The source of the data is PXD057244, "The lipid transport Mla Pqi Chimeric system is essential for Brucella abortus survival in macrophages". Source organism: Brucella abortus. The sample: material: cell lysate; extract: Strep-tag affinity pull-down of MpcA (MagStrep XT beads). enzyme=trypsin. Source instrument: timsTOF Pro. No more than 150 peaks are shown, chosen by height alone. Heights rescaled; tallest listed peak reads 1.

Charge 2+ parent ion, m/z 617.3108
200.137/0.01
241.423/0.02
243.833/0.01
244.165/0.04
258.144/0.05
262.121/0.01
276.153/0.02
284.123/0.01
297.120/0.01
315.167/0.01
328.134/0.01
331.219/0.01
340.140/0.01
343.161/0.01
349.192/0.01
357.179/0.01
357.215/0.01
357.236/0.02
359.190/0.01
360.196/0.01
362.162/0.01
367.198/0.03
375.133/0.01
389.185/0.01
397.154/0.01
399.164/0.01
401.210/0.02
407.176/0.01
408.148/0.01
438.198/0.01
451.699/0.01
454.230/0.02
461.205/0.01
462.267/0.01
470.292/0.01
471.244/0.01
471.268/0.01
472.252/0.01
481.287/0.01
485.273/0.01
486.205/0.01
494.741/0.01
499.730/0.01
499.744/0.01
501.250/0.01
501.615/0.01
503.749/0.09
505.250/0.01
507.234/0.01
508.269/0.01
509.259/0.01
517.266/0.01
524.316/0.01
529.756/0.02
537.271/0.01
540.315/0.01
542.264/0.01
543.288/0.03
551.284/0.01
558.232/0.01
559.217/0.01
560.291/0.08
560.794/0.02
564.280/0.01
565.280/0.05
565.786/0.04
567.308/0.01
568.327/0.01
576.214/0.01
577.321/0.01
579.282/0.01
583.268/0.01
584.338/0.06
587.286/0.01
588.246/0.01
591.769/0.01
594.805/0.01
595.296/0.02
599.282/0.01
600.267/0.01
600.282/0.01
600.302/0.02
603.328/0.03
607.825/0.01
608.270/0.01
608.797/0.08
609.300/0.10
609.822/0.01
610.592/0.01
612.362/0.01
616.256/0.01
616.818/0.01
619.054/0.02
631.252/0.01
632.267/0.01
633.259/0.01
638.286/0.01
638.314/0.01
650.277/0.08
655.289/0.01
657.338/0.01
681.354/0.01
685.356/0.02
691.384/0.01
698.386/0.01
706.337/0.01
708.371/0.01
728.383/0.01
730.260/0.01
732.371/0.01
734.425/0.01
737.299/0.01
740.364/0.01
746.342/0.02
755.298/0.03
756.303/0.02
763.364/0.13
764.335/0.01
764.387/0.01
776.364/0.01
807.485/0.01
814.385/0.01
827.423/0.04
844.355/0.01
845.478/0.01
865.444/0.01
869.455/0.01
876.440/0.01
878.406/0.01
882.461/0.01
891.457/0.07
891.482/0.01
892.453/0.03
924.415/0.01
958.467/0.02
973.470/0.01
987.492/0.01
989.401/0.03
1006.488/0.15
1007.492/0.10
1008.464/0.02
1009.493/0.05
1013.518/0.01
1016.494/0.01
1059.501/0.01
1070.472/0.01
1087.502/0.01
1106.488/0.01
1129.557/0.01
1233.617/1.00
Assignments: 276.153 (y2 +EK), 650.277 (y5 +NEM), 763.364 (y6 +L), 891.457 (y7 +K), 1006.488 (y8 +D), 503.749 (y8++), 560.291 (y9++ +I), 343.161 (b3 +NID), 584.338 (b5 +KL), 698.386 (b6 +N), 827.423 (b7 +E), 958.467 (b8 +M), 1087.502 (b9 +E), 258.144 (y2-H2O), 389.185 (y3-H2O), 632.267 (y5-H2O), 633.259 (y5-NH3), 746.342 (y6-NH3), 494.741 (y8-H2O++), 551.284 (y9-H2O++), 454.230 (b4-NH3), 567.308 (b5-NH3), 681.354 (b6-NH3), 1070.472 (b9-NH3), 200.137 (a2), 315.167 (a3), 608.797 (precursor-NH3++), 1233.617 (precursor), 357.215 (internal-IDK), 375.133 (internal-NEM), 470.292 (internal-IDKL), 485.273 (internal-KLNE), 560.794 (y9++ isotope), 609.300 (precursor-NH3++ isotope), 892.453 (y7 isotope), 1007.492 (y8 isotope)
Top hit: NIDKLNEMEK
Confidence: 99%
Modifications: none; Chemical formula: C51H88N14O19S; Precursor error: -0.0 ppm; Intensity explained: 62%; Backbone bonds with an ion: 9 of 9; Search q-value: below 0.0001; From protein: ABC transporter, ATP-binding protein (BruAb1_1025, Q57DA9); Residues: 86-95; Precursor neutral mass: 1232.607 Da